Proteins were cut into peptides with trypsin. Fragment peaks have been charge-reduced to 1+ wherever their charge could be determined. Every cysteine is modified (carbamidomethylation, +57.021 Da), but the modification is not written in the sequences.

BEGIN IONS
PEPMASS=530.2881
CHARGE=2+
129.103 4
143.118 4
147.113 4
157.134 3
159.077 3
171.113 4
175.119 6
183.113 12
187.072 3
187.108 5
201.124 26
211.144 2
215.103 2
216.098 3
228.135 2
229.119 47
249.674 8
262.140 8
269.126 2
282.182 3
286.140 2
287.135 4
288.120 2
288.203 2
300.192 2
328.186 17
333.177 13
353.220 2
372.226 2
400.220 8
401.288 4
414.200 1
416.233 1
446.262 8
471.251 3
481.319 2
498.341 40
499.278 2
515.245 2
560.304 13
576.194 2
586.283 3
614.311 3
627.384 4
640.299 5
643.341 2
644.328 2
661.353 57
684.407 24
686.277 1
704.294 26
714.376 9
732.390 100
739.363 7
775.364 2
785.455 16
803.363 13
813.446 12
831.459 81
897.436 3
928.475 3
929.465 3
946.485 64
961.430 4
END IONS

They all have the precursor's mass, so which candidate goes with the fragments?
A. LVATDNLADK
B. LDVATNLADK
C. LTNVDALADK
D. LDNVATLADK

Answer B: LDVATNLADK. Count the b and y ions that match: 7 for A, 13 for B, 6 for C and 9 for D.

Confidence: near certain
Matched peaks: {"y1": 147.11, "y2": 262.14, "y3": 333.18, "y4": 446.26, "y5": 560.30, "y6": 661.35, "y7": 732.39, "y8": 831.46, "y8²⁺": 416.23, "y9": 946.49, "b2": 229.12, "b3": 328.19, "b6": 614.31, "y1-H2O": 129.10, "y6-H2O": 643.34, "y6-NH3": 644.33, "y7-H2O": 714.38, "y8-H2O": 813.45, "y9-H2O": 928.48, "y9-NH3": 929.47, "a2": 201.12, "a3": 300.19, "VA-CO internal": 143.12, "AD-CO internal": 159.08, "VA internal": 171.11, "AD internal": 187.07, "DV-CO internal": 187.11, "DV internal": 215.10, "TN internal": 216.10, "NL internal": 228.14, "ATN-H2O internal": 269.13, "DVA internal": 286.14, "ATN internal": 287.14, "ATNL internal": 400.22, "NLAD internal": 414.20}